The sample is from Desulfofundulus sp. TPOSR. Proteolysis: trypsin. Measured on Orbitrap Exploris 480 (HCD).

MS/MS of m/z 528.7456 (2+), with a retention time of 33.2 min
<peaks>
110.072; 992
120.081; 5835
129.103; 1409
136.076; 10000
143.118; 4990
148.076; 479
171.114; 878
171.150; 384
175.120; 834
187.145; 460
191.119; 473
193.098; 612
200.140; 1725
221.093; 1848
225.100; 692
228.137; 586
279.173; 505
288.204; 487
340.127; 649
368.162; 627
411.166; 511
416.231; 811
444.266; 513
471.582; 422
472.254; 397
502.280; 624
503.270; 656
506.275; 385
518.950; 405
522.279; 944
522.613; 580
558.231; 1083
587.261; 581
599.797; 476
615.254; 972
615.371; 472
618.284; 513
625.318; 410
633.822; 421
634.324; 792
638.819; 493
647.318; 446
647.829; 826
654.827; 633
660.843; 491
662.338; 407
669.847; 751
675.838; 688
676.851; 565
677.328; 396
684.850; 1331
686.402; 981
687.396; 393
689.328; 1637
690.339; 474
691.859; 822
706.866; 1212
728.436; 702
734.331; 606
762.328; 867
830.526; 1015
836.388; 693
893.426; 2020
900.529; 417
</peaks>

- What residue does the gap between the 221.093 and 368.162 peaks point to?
  The distance between the peaks is 147.069, which fits the residue mass of phenylalanine (F), 147.068.

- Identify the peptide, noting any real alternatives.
  YGFADSHFI - firm, 99%

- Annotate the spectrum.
  110.07: Imm-H, 120.08: Imm-F, 136.08: Imm-Y, 193.10: a2+, 221.09: b2+, 225.10: internal SH, 279.17: y2+, 340.13: internal DSH, 368.16: b3+, 411.17: internal ADSH, 416.23: y3+, 503.27: y4+, 618.28: y5+, 689.33: y6+, 836.39: y7+, 893.43: y8+

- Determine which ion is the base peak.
  m/z 136.076 represents Imm-Y, namely the immonium ion of tyrosine.

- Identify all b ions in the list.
  b2 and b3.